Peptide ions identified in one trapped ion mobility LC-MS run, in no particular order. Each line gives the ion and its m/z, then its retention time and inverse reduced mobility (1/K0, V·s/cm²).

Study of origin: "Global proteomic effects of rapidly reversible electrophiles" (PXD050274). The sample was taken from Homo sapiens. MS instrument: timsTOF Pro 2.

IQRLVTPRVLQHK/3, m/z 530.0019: 22.1 min, 1/K0 0.865
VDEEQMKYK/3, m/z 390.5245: 17.3 min, 1/K0 0.733
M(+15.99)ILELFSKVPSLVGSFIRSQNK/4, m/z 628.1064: 50.0 min, 1/K0 0.945
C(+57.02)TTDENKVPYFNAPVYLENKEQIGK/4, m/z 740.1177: 33.8 min, 1/K0 1.000
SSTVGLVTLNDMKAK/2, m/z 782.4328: 30.0 min, 1/K0 1.122
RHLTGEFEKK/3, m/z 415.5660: 13.3 min, 1/K0 0.729
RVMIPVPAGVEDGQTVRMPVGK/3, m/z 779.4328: 33.2 min, 1/K0 1.073
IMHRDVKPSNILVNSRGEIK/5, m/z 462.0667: 23.0 min, 1/K0 0.823
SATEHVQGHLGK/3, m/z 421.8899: 13.7 min, 1/K0 0.717
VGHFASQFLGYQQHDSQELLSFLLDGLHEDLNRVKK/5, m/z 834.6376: 48.4 min, 1/K0 1.013
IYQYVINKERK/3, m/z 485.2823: 20.3 min, 1/K0 0.782
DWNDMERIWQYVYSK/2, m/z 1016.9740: 48.0 min, 1/K0 1.188
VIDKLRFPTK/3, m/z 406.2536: 24.8 min, 1/K0 0.748
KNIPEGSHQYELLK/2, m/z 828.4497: 22.9 min, 1/K0 1.057
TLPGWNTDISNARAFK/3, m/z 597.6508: 33.3 min, 1/K0 0.862
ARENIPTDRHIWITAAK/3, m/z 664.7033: 25.4 min, 1/K0 0.909
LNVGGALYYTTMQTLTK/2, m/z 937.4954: 44.2 min, 1/K0 1.246
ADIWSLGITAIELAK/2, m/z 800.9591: 52.9 min, 1/K0 1.146
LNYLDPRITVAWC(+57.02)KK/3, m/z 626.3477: 34.6 min, 1/K0 0.905
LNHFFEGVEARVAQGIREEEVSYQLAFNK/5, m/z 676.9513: 46.1 min, 1/K0 0.911
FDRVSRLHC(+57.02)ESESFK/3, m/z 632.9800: 20.5 min, 1/K0 0.875
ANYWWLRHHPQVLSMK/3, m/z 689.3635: 30.7 min, 1/K0 0.931
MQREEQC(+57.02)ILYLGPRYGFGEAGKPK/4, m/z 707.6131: 31.3 min, 1/K0 0.967
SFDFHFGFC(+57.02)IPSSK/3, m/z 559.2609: 42.2 min, 1/K0 0.771
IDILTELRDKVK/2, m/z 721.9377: 36.4 min, 1/K0 1.049
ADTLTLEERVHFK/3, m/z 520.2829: 28.1 min, 1/K0 0.790